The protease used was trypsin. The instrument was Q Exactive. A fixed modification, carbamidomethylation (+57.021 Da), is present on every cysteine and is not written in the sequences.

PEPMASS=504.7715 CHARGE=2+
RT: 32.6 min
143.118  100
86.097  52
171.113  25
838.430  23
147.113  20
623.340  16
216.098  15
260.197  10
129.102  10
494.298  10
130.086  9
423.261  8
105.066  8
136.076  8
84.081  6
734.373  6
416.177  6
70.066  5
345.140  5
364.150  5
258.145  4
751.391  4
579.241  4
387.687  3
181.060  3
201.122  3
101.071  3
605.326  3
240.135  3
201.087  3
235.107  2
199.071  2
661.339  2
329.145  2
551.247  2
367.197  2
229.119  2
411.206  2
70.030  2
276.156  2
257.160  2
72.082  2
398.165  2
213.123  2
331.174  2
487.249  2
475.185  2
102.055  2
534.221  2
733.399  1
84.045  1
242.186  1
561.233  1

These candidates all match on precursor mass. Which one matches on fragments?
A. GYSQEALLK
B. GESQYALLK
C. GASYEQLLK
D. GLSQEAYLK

Final answer: D, GLSQEAYLK. Matched b and y ions: 2 for A, 2 for B, 3 for C and 9 for D.

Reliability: 99%
Fragment annotation:
m/z 84.045: imm E-H2O
m/z 84.081: imm K-NH3
m/z 86.097: imm L/I
m/z 101.071: imm Q
m/z 102.055: imm E
m/z 129.102: y1-H2O
m/z 130.086: y1-NH3
m/z 136.076: imm Y
m/z 143.118: a2
m/z 147.113: y1
m/z 171.113: b2
m/z 201.087: internal EA
m/z 201.122: internal LS
m/z 216.098: internal SQ
m/z 235.107: internal AY
m/z 240.135: b3-H2O
m/z 242.186: y2-H2O
m/z 258.145: b3
m/z 260.197: y2
m/z 329.145: internal QEA
m/z 345.140: internal SQE
m/z 364.150: internal EAY
m/z 367.197: y6-H2O^2+
m/z 411.206: y7-NH3^2+
m/z 416.177: internal SQEA
m/z 423.261: y3
m/z 494.298: y4
m/z 605.326: y5-H2O
m/z 623.340: y5
m/z 734.373: y6-NH3
m/z 751.391: y6
m/z 838.430: y7